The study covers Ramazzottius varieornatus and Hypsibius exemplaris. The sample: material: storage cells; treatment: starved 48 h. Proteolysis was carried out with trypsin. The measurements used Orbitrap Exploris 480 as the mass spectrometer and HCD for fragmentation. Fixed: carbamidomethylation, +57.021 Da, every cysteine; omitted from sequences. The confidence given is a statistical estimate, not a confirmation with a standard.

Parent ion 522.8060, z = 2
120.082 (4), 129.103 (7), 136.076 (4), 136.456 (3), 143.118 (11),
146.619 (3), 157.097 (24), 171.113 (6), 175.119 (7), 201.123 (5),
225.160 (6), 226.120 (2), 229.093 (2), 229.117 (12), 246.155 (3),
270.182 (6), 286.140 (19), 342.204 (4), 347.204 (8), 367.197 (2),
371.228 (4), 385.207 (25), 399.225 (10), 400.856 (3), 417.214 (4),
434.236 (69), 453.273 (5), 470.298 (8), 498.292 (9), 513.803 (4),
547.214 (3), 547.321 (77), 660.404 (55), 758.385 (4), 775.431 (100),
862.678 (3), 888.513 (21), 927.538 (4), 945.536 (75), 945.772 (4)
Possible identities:
1) VGLDLISTAR (firm)
Mods: none
Elemental formula: C45H81N13O15
Precursor mass error: -0.1 ppm
Share of listed intensity explained: 92%
Bonds covered: 9 of 9
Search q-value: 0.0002
Source protein: Eukaryotic translation initiation factor 3 subunit F (RvY_00646-1, A0A1D1UEE3)
Position in protein: 192-201
Precursor neutral mass: 1043.597 Da
Order not shown by the fragments: none
What each peak is: 775.43 -> y7, 547.32 -> y5, 945.54 -> y9, 434.24 -> y4, 660.40 -> y6, 385.21 -> b4, 157.10 -> b2, 888.51 -> y8, 286.14 -> internal-GLD, 229.12 -> internal-LD, 143.12 -> internal-GL-CO, 399.23 -> internal-GLDL, 498.29 -> b5, 470.30 -> a5, 347.20 -> y3, 129.10 -> a2, 175.12 -> y1, 171.11 -> internal-GL, 270.18 -> b3, 201.12 -> internal-IS, 342.20 -> internal-LDL, 513.80 -> parent-H2O^2, 417.21 -> y4-NH3, 246.16 -> y2, 367.20 -> b4-H2O